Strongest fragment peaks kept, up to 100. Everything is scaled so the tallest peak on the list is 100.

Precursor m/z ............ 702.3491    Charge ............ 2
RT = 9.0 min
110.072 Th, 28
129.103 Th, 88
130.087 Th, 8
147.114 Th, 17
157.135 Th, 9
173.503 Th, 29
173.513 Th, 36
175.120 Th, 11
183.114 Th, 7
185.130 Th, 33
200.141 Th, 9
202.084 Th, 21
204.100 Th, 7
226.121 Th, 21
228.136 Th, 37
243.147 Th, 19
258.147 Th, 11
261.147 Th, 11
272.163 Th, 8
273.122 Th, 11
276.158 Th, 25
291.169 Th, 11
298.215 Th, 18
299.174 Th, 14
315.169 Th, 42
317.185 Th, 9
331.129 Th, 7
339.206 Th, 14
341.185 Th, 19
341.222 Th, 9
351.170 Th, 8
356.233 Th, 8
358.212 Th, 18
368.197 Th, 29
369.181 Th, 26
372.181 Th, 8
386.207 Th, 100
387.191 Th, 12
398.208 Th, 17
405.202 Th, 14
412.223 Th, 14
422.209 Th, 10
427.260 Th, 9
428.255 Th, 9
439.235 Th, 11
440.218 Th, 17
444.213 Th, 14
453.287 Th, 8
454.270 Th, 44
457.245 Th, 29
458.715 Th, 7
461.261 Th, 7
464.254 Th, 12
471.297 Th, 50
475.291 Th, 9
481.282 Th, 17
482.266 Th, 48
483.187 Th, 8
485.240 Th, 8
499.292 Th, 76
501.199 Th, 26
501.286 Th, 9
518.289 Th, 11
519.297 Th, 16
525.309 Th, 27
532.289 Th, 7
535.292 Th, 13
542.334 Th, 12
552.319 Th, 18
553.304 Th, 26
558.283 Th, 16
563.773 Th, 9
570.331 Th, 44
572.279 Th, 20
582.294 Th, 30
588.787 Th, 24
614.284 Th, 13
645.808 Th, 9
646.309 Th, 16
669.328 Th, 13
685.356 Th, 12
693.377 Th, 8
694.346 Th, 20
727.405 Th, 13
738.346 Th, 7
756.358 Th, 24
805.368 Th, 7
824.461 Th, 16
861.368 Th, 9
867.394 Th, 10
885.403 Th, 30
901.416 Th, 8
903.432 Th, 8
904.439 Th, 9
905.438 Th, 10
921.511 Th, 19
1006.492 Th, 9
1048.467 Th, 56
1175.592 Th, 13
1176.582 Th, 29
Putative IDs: {"INKYESSPSHIE": "99%"}
Modifications: none; Chemical formula: C61H94N16O22; Mass error: +7.7 ppm; Cleavages seen: 10 of 11; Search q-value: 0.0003; Observed mass: 1402.684 Da; Cleavage: one end was not made by the enzyme; Residues the ladder does not order: I11-E12
Fragment ions:
- imm(H), 110.07
- a2, 200.14
- b2, 228.14
- y2, 261.15
- b3-NH3, 339.21
- b3, 356.23
- y3, 398.21
- y4, 485.24
- b4-H2O, 501.29
- b4, 519.30
- b10²⁺, 572.28
- y5, 582.29
- y10²⁺, 588.79
- y11²⁺, 645.81
- y6, 669.33
- y7-H2O, 738.35
- y7, 756.36
- y8-H2O, 867.39
- y8, 885.40
- b9, 1006.49
- y9, 1048.47

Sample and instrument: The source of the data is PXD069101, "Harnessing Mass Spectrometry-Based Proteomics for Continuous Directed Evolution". Sample from Saccharomyces cerevisiae. Experimental condition: method: nano C18 LC, Orbitrap Fusion DDA, label-free. The protein sample was treated with trypsin for digestion. Dissociation method: HCD.